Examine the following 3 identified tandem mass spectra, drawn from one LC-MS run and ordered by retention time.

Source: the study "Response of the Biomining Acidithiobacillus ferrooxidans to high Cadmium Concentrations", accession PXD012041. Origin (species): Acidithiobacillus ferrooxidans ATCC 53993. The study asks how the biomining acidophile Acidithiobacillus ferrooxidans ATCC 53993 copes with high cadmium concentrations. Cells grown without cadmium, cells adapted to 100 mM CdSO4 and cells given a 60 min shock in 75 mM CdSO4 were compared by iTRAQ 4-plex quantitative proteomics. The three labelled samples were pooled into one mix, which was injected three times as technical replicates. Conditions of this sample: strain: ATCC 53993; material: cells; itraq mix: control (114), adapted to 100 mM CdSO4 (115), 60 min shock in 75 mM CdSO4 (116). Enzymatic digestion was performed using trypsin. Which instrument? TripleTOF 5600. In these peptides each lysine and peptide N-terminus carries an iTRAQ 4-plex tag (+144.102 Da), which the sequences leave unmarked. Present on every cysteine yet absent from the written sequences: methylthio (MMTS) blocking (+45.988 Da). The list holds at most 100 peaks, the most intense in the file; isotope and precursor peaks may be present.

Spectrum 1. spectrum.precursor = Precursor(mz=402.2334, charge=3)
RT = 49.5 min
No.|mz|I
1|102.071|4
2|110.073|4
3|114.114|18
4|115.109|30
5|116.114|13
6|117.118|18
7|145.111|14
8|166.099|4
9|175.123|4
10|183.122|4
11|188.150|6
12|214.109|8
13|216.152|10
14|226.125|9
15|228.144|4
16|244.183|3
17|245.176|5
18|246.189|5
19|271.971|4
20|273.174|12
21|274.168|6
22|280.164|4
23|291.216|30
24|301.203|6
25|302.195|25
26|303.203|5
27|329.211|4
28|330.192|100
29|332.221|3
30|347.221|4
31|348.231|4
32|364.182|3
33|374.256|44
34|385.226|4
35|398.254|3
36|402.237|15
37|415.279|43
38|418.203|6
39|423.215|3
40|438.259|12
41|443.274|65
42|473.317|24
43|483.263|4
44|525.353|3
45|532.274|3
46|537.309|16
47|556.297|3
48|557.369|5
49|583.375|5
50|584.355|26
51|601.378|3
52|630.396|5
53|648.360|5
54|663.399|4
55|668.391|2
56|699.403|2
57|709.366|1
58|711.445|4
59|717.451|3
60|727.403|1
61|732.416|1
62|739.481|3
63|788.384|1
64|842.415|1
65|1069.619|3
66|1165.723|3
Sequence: AGGIPQVM[Oxidation]K, probability 98%
Intensity explained: 69%
Bonds covered: 7 of 8
Fragment assignments: b3+ 330.192; b4+ 443.274; y2-CH4SO+ 374.256; a4+ 415.279; reporter 115.109; y1+ 291.216; a3+ 302.195; reporter 117.118; reporter 114.114; y3+ 537.309; precursor+++ 402.237; tag ion 145.111; reporter 116.114; b2+ 273.174; y2+ 438.259; b1+ 216.152; a1+ 188.150; a2+ 245.176; y4-NH3+ 648.360; y4-CH4SO+ 601.378; b6+ 668.391

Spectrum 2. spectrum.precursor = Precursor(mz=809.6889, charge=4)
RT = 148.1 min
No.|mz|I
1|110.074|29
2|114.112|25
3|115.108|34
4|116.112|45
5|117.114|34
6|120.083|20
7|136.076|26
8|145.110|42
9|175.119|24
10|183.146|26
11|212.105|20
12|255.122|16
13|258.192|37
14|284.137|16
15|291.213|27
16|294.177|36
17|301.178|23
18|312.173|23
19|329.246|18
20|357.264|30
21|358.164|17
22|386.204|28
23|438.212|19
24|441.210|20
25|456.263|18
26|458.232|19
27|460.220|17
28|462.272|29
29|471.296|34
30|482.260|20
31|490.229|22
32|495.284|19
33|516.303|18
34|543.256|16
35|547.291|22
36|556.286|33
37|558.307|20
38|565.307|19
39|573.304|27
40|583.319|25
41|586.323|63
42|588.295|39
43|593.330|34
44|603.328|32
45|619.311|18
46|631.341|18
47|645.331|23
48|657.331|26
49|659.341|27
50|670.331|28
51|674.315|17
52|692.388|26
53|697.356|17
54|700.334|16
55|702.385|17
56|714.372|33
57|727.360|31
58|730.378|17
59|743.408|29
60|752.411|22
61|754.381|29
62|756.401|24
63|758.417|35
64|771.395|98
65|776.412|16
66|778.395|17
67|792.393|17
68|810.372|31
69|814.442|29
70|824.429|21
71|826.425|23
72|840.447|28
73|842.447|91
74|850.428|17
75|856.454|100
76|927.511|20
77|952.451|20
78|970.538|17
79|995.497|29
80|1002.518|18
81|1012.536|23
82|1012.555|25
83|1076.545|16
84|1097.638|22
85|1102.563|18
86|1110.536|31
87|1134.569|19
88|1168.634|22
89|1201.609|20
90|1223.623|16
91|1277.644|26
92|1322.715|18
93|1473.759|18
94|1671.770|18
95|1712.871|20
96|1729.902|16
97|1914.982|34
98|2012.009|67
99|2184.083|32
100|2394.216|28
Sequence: IVNDQGAPITAPNAGGYLVIDRPWPGMLR, probability 90%
Intensity explained: 39%
Bonds covered: 13 of 28
Fragment assignments: y7+ 856.454; b6+ 771.395; b7+ 842.447; y18+ 2012.009; b4+ 586.323; reporter 116.112; tag ion 145.110; b1+ 258.192; y17+ 1914.982; reporter 115.108; reporter 117.114; b3+ 471.296; y5-NH3+ 556.286; y9-NH3+ 1110.536; b2+ 357.264; b6-NH3+ 754.381; Y immonium 136.076; y8+ 1012.555; reporter 114.112; y1+ 175.119; b7-H2O+ 824.429; y14+++ 558.307; y15-NH3+ 1712.871; internal PWPG 438.212; y11-NH3+ 1322.715; b5-NH3+ 697.356; y10-NH3+ 1223.623; y15+ 1729.902

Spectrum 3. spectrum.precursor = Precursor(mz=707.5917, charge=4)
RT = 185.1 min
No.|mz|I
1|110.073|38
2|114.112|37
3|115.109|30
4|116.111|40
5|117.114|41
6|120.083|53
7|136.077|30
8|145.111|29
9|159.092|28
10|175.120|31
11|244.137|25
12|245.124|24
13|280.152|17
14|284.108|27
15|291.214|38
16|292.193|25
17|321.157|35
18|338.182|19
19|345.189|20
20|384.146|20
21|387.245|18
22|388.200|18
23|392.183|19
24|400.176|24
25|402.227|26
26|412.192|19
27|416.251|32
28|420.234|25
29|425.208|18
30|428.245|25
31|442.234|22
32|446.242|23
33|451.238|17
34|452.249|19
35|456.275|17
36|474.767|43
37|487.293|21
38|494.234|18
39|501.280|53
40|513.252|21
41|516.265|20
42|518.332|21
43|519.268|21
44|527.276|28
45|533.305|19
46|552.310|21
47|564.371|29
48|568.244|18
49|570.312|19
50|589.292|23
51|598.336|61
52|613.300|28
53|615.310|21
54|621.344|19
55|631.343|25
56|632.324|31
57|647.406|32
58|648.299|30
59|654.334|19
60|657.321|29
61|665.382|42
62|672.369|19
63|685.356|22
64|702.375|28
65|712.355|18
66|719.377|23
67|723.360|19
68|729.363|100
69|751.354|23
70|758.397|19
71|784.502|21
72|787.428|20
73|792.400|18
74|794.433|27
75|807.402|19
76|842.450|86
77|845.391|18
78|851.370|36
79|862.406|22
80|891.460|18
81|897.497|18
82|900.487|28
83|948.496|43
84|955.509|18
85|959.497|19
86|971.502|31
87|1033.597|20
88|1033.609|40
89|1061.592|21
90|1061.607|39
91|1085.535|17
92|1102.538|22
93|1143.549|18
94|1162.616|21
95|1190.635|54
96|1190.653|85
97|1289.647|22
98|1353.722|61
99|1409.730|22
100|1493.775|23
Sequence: ELNMPIIM[Oxidation]HDFLTGGFCANTGLAR, probability 90%
Intensity explained: 25%
Bonds covered: 9 of 23
Fragment assignments: b5+ 729.363; b6+ 842.450; b3+ 501.280; F immonium 120.083; reporter 117.114; reporter 116.111; H immonium 110.073; reporter 114.112; y8+ 851.370; b4+ 632.324; y1+ 175.120; reporter 115.109; y7+ 702.375; y6+ 631.343; b11++ 751.354; y7-NH3+ 685.356; b5-NH3+ 712.355; b8-NH3+ 1085.535